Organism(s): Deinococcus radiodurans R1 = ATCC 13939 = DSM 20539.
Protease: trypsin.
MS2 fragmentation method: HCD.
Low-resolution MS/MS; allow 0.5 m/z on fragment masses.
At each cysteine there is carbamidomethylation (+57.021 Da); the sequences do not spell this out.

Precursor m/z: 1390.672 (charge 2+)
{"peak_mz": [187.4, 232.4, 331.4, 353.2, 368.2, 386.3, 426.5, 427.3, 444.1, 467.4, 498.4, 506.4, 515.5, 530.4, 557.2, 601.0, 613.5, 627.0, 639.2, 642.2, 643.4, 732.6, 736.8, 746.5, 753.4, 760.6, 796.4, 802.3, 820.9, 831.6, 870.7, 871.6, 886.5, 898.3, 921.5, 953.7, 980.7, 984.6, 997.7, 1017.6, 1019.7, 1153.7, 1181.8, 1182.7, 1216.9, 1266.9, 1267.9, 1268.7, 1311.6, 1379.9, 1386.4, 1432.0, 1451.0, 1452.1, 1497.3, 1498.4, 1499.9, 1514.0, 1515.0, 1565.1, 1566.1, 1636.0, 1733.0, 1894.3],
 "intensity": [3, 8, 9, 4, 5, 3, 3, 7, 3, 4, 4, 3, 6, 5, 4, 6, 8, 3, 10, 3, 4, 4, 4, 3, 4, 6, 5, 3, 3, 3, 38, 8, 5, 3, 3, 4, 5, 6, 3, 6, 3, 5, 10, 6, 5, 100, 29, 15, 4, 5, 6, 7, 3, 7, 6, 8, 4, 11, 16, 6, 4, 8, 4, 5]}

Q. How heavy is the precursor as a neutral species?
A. Computed: 2779.329 Da. Method: (m/z − 1.00728) × 2.

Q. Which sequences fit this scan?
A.
  GEFPDDVQEQANAIPGEIPEEALVGR - 99%

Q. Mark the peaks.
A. 232.4 (y2), 331.4 (y3), 515.5 (y5), 870.7 (y8), 1266.9 (y12), 1379.9 (y13), 1451.0 (y14), 1565.1 (y15), 1636.0 (y16), 187.4 (b2), 760.6 (b7), 1017.6 (b9), 1216.9 (b11), 1515.0 (b14), 426.5 (y4-H2O), 498.4 (y5-NH3), 643.4 (b6-H2O), 1894.3 (b18-NH3), 732.6 (a7), 1267.9 (y12 isotope), 1566.1 (y15 isotope)